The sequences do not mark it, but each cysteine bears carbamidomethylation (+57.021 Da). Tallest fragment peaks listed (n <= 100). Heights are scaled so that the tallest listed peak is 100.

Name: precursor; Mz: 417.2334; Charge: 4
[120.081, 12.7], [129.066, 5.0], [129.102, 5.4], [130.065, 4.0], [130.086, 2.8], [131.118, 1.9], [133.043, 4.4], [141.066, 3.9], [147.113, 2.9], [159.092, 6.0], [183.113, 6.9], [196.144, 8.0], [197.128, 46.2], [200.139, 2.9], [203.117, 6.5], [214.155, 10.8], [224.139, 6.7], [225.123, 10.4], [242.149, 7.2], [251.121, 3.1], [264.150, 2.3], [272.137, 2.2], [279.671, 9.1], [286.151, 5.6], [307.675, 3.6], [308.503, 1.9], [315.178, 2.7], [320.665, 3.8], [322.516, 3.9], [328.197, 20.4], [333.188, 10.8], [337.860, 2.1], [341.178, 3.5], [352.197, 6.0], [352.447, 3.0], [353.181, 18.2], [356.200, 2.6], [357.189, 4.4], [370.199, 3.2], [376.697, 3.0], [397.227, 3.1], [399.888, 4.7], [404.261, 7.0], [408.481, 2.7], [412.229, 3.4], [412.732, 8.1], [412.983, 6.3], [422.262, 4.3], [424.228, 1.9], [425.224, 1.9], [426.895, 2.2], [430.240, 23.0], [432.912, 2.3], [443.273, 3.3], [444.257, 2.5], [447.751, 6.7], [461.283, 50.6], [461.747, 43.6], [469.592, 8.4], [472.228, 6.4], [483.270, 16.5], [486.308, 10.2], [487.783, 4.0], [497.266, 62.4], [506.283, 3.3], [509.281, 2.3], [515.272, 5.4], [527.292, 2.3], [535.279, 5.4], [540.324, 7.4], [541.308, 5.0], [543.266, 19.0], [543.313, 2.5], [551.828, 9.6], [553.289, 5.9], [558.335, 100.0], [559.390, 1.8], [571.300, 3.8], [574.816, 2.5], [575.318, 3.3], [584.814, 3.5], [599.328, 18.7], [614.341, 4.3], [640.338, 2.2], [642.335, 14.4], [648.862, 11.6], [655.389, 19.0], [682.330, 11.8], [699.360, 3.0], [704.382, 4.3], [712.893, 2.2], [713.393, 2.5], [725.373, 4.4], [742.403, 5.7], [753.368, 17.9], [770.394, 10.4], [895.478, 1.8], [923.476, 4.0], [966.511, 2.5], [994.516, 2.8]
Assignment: QLQVWREAPPGTRK
ID confidence: 99%
Next best: none close
Theoretical neutral mass: 1664.9111 Da; Matched intensity: 60%; Backbone bonds with an ion: 9 of 13; Source protein: RNA helicase (LOC113501367, A0A7E5WDN9); Location: 338-351; Taxon: Trichoplusia ni
Assignments: 129.10 = y1-H2O, 130.09 = y1-NH3, 147.11 = y1, 159.09 = imm. W, 214.16 = a2, 224.14 = b2-H2O, 225.12 = b2-NH3, 242.15 = b2, 279.67 = y5^2+, 286.15 = int RE, 315.18 = int GTR, 328.20 = y6^2+, 337.86 = y9^3+, 352.20 = b3-H2O, 353.18 = b3-NH3, 357.19 = int REA, 397.23 = b6-H2O^2+, 399.89 = y10^3+, 404.26 = y3, 412.23 = int PGTR, 412.73 = prec-H2O^4+, 412.98 = prec-NH3^4+, 432.91 = y11^3+, 443.27 = y4-H2O, 444.26 = y4-NH3, 461.28 = y4, 461.75 = b7-H2O^2+, 472.23 = int WRE, 497.27 = b8-H2O^2+, 506.28 = y9^2+, 509.28 = int PPGTR, 540.32 = y5-H2O, 541.31 = y5-NH3, 543.27 = int WREA, 558.34 = y5, 571.30 = int VWRE, 599.33 = y10^2+, 648.86 = y11^2+, 655.39 = y6, 704.38 = y12-NH3^2+, 712.89 = y12^2+, 713.39 = y12^2+ M+1, 923.48 = b7-NH3, 994.52 = b8-NH3

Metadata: Species sampled: Trichoplusia ni. Sample conditions: strain: High Five cells; material: purified recombinant human UBR4/KCMF1/CALM1 complex with copurified insect proteins; extract: HisTrap affinity and size-exclusion purification. Digestion: trypsin. Which instrument and fragmentation? Orbitrap Exploris 480 and HCD.